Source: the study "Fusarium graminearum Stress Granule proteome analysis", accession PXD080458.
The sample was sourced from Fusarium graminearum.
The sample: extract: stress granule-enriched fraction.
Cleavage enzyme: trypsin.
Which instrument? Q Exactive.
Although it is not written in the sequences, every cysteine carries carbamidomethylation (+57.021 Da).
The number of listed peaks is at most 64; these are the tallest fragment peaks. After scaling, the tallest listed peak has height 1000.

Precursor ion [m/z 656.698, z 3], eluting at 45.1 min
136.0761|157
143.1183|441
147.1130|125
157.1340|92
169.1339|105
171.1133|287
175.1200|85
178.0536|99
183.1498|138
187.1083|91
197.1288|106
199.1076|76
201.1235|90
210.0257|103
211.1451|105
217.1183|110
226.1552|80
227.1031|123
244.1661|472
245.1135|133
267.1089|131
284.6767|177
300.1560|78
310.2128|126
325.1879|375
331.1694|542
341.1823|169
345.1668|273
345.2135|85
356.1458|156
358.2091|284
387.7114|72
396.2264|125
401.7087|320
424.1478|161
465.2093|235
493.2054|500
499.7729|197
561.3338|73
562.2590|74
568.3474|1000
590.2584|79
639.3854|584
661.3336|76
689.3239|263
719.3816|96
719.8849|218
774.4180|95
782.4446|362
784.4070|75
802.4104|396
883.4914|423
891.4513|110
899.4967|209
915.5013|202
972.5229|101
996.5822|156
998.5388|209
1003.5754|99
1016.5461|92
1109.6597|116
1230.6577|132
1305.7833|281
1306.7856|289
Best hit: VAPEEHPVLLTE[+14.0157]APINPK - 90%
Calculated mass: 1967.0728 Da; Share of listed intensity explained: 64%; Bonds covered: 11 of 17; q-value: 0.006; Protein: Uncharacterized protein (FUG_LOCUS421443, A0A2H3HM62); Residues: 96-113; Protein's organism: Gibberella zeae; Measured neutral mass: 1967.072 Da
Peak identities:
a2	143.1183
y1	147.1130
PV-CO internal	169.1339
b2	171.1133
PI-CO internal	183.1498
PV internal	197.1288
PE-CO internal	199.1076
PI internal	211.1451
TE[+14.0157]-CO internal	217.1183
y2-H2O	226.1552
PE internal	227.1031
y2	244.1661
TE[+14.0157] internal	245.1135
EH internal	267.1089
y5^2+	284.6767
PVL internal	310.2128
PIN internal	325.1879
y3-NH3	341.1823
PEE internal	356.1458
y3	358.2091
APIN internal	396.2264
PEEH internal	493.2054
y5	568.3474
PEEHP internal	590.2584
y6	639.3854
PEEHPV internal	689.3239
y7	782.4446
y8	883.4914
y16^2+	899.4967
b9	972.5229
y9	996.5822
y10	1109.6597
y12	1305.7833
y12 M+1	1306.7856